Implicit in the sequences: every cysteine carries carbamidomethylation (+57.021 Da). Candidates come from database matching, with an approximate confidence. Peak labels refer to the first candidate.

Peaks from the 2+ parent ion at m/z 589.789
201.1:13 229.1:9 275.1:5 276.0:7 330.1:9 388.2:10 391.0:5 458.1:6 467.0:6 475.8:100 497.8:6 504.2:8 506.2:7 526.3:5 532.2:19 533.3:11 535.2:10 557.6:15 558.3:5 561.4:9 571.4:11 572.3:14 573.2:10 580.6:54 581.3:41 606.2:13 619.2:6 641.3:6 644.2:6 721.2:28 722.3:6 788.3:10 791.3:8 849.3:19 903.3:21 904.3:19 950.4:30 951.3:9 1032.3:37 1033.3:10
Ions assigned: 201.1 (a(2)) | 229.1 (b(2)) | 275.1 (y(2)) | 330.1 (b(3)) | 388.2 (y(3)) | 458.1 (b(4)) | 475.8 (y(8)++) | 532.2 (y(9)++) | 535.2 (y(4)) | 573.2 (b(5)) | 580.6 (precursor-H2O++) | 606.2 (y(5)) | 644.2 (b(6)) | 721.2 (y(6)) | 722.3 (y(6) iso1) | 791.3 (b(7)) | 849.3 (y(7)) | 950.4 (y(8)) | 951.3 (y(8) iso1) | 1032.3 (b(9)) | 1033.3 (b(9) iso1)
Top hit: DITQDAM[Oxidation]IQK [secure, 99%]
Modifications: oxidation on M7; Elemental formula: C48H83N13O19S; Theoretical neutral mass: 1177.5649 Da; Cleavages seen: 9 of 9; Order not shown by the fragments: none

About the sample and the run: Sample conditions: run type: standard; material: synthetic tryptic peptide pool. Recorded with CID fragmentation (instrument: Orbitrap Fusion ETD). Expect fragment mass errors of up to 0.5 m/z. These are synthetic peptides, not a digest.